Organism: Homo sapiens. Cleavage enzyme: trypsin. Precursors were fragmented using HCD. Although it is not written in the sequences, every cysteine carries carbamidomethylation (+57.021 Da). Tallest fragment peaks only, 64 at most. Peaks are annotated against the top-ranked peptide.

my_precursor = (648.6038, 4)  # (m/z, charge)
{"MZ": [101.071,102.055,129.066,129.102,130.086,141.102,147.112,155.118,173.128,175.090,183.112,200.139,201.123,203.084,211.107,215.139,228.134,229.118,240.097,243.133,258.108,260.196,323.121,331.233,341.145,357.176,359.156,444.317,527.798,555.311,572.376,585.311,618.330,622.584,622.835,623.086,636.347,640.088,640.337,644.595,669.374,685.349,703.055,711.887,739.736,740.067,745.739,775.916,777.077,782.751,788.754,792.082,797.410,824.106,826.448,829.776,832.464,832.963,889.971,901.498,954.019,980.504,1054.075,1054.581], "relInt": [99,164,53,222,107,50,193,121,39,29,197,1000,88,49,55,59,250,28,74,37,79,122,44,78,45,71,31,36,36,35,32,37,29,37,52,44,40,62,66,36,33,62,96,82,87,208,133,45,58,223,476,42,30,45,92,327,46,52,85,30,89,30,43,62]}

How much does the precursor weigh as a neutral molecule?
(m/z − 1.00728) × 4 = 2590.386 Da.

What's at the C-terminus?
Lysine (K)

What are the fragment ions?
- 147.112: y1 +K
- 260.196: y2 +L
- 331.233: y3 +A
- 444.317: y4 +L
- 572.376: y5 +Q
- 901.498: y8 +EAE
- 711.887: y12(2+)
- 775.916: y13(2+) +Q
- 832.464: y14(2+) +L
- 555.311: y14(3+)
- 889.971: y15(2+) +D
- 954.019: y16(2+) +K
- 636.347: y16(3+)
- 669.374: y17(3+) +V
- 1054.075: y18(2+) +T
- 703.055: y18(3+)
- 745.739: y19(3+) +Q
- 788.754: y20(3+) +E
- 826.448: y21(3+) +L
- 228.134: b2 +NL
- 357.176: b3 +E
- 685.349: b6 +QTV
- 585.311: b10(2+)
- 129.102: y1-H2O
- 130.086: y1-NH3
- 211.107: b2-NH3
- 200.139: a2
- 173.128: internal TV-CO
- 183.112: internal TV-H2O
- 201.123: internal TV
- 215.139: internal LE-CO
- 229.118: internal DL
- 240.097: internal EQ-H2O
- 243.133: internal LE
- 258.108: internal EQ
- 341.145: internal EQT-H2O
- 359.156: internal EQT
- 101.071: imm Q
- 102.055: imm E
- 832.963: y14(2+) isotope
- 1054.581: y18(2+) isotope

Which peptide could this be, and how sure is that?
NLEQTVKDLQHRLDEAEQLALK
How sure: strong